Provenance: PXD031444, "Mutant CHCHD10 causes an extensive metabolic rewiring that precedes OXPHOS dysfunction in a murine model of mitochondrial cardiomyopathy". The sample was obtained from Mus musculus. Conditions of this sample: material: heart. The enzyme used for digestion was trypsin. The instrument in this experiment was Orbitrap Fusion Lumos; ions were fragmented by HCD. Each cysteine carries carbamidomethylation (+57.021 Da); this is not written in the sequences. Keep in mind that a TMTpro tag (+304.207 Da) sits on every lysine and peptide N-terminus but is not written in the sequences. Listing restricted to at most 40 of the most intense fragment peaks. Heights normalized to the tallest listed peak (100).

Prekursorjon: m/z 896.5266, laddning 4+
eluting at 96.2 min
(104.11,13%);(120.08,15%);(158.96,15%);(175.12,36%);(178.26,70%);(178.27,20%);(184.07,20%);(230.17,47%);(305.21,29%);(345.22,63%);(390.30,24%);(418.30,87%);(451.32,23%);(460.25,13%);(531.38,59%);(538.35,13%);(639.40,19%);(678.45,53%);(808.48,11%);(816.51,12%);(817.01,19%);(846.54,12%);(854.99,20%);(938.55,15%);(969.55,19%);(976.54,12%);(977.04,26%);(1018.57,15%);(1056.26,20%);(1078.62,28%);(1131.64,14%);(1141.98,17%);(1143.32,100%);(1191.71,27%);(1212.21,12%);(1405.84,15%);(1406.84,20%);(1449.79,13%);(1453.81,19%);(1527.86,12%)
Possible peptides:
#1 IIFPAAEDKDQDLITIIGKEDAVR - 90%
Error: +7.9 ppm
Intensity explained: 54%
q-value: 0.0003
Order not fixed by the main ion series: P4-A5, A6-D10, Q11-D12, T15-I16, G18-E20, A22-V23
Explained peaks:
ion	m/z
y1	175.12
y3	345.22
y4	460.25
y7	1078.62
y8	1191.71
y10	1405.84
y12^2	816.51
b1	418.30
b2	531.38
b3	678.45
b5	846.54
b10^2	854.99
b12^2	976.54
b15-NH3^2	1131.64
a1	390.30
imm(F)	120.08
intact tag	305.21
y12^2 isotope	817.01
b12^2 isotope	977.04
y10 isotope	1406.84